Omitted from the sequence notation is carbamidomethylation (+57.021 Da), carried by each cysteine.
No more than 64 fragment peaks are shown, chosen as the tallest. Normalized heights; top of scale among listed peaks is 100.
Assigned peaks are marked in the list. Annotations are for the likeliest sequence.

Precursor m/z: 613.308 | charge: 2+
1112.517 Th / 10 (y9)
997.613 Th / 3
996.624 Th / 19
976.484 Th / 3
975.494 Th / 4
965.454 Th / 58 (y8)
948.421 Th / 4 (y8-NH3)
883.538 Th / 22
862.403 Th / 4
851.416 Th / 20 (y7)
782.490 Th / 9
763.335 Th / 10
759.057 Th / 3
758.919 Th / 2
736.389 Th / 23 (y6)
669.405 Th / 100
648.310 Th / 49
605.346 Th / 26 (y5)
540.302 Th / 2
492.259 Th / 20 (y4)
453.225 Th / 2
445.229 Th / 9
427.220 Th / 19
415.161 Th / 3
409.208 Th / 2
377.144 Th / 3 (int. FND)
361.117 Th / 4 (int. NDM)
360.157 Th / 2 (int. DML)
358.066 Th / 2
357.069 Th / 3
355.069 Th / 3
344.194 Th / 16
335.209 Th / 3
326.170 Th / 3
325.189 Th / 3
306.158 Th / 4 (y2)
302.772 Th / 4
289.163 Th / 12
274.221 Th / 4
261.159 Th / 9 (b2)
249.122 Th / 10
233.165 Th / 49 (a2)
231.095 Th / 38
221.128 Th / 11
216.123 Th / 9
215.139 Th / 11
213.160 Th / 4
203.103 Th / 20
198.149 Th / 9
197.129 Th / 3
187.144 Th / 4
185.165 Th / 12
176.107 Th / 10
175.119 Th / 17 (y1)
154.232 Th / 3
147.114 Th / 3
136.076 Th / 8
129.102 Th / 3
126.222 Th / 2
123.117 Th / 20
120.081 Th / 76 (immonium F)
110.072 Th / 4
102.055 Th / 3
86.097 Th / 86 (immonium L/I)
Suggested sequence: LFNDMLSVMR - 99%
Modifications: none
Theoretical neutral mass: 1224.5995 Da
Matched intensity: 45%
Cleavages seen: 8 of 9
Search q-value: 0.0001
Organism: Drosophila melanogaster
Probably co-isolated: TELTIPNILGR, charge 2, m/z 613.86; its peaks: b4 = 445.229, y6 = 669.405, y7 = 782.490, y8 = 883.538, y9 = 996.624

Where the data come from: Organism: Drosophila melanogaster. Recorded for this sample: material: flight muscle. Digestion was done with trypsin. The instrument was Q Exactive HF, and the fragmentation method was HCD.